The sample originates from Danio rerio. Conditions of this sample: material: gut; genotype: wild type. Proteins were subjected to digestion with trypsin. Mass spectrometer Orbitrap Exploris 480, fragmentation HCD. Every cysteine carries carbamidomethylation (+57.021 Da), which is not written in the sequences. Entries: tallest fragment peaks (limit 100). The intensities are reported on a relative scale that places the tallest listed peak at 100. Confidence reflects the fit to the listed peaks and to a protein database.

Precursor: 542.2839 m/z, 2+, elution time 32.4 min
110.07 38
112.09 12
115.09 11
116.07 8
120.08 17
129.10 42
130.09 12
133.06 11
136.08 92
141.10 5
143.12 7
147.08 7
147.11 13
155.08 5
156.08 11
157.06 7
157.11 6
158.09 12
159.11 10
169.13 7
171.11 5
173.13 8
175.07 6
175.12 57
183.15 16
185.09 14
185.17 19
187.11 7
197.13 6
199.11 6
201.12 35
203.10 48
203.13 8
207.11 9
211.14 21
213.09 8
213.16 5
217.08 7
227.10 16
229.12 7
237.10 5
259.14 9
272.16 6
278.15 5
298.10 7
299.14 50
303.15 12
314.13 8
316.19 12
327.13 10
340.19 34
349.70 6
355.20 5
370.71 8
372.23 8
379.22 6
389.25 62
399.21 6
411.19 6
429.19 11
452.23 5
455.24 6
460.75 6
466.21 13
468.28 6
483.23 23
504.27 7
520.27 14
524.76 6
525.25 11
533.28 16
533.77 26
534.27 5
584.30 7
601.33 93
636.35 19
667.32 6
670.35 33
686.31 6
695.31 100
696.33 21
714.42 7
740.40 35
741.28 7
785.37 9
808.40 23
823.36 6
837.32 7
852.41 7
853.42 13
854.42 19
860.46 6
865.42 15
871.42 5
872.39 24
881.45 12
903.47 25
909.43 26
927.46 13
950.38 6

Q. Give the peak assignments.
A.
b(5): 695.31
y(5): 601.33
Imm-Y: 136.08
y(3): 389.25
y(1): 175.12
a(2): 299.14
y(6)-NH3: 740.40
internal DL-CO: 201.12
b(7): 909.43
p-NH3²⁺: 533.77
y(7)-NH3: 903.47
b(6): 808.40
b(3): 483.23
p-H2O²⁺: 533.28
internal PD-CO: 185.09
b(3)-NH3: 466.21
a(7): 881.45
y(1)-NH3: 158.09
Imm-R-NH3: 112.09
b(2): 327.13
y(2)-NH3: 259.14
y(6)-NH3²⁺: 370.71
internal PD: 213.09
y(3)-NH3: 372.23
internal DL: 229.12
y(5)-NH3: 584.30
y(4): 504.27
y(6)²⁺: 379.22
a(3): 455.24
y(7)²⁺: 460.75
y(1)-H2O: 157.11
y(7)-NH3²⁺: 452.23

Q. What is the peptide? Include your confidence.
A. YYRPDLTR - very high, 99%

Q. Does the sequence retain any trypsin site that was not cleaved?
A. No missed sites.

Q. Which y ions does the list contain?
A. y1, y3, y4, y5, y6 and y7.

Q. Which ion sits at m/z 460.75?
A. Assignment for m/z 460.75: y(7)²⁺, i.e. the last 7 residues (YRPDLTR), charge 2+.